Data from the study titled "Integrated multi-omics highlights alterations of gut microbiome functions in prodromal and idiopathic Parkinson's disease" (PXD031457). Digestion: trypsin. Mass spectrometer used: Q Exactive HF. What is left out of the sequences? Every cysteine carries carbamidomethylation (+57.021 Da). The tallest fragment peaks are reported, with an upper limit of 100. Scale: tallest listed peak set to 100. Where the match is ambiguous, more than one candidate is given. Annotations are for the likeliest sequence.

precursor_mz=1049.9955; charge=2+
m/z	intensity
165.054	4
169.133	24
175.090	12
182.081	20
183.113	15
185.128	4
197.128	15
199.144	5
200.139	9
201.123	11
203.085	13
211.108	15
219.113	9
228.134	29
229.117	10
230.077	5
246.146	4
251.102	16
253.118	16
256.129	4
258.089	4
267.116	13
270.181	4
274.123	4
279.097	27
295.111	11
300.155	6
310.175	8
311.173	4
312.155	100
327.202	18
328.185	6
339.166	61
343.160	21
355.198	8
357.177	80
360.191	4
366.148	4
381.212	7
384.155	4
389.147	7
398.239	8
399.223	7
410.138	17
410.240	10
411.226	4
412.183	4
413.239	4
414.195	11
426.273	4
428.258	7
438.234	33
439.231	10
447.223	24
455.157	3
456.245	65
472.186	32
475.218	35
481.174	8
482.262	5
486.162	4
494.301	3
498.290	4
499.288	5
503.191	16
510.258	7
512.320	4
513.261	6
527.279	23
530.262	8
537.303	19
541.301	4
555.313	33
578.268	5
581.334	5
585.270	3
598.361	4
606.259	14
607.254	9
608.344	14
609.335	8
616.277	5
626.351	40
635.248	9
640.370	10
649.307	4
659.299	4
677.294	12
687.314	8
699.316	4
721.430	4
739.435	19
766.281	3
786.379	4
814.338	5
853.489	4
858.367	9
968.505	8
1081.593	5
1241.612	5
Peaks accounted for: 182.081: y1 +Y; 253.118: y2 +A; 384.155: y3 +M; 858.367: y7; 229.117: b2 +EV; 357.177: b3 +Q; 456.245: b4 +V; 555.313: b5 +V; 626.351: b6 +A; 739.435: b7 +I; 968.505: b9 +ND; 1081.593: b10 +L; 1241.612: b11 +C; 366.148: y3-H2O; 211.108: b2-H2O; 339.166: b3-H2O; 438.234: b4-H2O; 537.303: b5-H2O; 608.344: b6-H2O; 721.430: b7-H2O; 201.123: a2; 270.181: internal-VVA; 312.155: internal-PVD; 327.202: internal-VQV; 343.160: internal-IND; 389.147: internal-DLC; 398.239: internal-QVVA; 410.138: internal-DYM; 414.195: internal-AIND; 426.273: internal-VQVV; 472.186: internal-CPVD; 475.218: internal-PVDY; 481.174: internal-DYMA; 503.191: internal-NDLC; 606.259: internal-PVDYM; 677.294: internal-PVDYMA
Interpretation: EVQVVAINDLCPVDYMAY
Estimated confidence: high
Modified residues: only the fixed ones
Molecular formula: C93H143N21O30S2
Mass error: +0.6 ppm
Backbone bonds with an ion: 12 of 17
Measured neutral mass: 2097.976 Da
Termini: one end was not made by the enzyme